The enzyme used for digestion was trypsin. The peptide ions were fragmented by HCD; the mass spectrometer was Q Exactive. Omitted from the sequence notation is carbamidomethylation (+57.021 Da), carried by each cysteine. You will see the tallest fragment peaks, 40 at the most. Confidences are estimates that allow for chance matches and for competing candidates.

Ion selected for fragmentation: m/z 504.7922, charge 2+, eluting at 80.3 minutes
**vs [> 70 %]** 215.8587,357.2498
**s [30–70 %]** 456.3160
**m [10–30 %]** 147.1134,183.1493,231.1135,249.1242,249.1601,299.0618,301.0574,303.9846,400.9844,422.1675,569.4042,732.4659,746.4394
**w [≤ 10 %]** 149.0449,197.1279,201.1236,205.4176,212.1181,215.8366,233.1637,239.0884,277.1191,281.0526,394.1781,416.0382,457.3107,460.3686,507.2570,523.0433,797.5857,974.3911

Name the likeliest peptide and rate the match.
EFYIVPIK [near certain]

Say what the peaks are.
[(147.1134, "y1"), (249.1242, "a2"), (277.1191, "b2"), (357.2498, "y3"), (422.1675, "b3-H2O"), (456.3160, "y4"), (569.4042, "y5"), (732.4659, "y6")]

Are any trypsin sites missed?
Zero missed sites.

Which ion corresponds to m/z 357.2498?
m/z 357.2498 is due to y3, that is, the last 3 residues (PIK), charge 1+.

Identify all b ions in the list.
b2.

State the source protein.
Synaptopodin-2 (SYNPO2, A0AAA9SG98), residues 130 to 137.